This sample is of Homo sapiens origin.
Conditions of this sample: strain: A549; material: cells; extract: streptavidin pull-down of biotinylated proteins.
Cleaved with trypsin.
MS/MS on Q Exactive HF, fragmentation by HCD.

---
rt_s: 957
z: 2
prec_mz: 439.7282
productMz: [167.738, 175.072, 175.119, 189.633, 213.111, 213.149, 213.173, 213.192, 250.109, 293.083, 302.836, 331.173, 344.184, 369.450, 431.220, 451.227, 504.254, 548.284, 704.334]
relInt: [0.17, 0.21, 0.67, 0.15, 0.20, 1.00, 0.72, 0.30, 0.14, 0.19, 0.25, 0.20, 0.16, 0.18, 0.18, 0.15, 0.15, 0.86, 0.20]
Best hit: SSRPFER, probability 0.95
Formula: C37H59N13O12 | Precursor error: +1.4 ppm
Marked peaks:
175.072 → b2
175.119 → y1
331.173 → b3
344.184 → y5-NH3 2+
451.227 → y3
548.284 → y4
704.334 → b6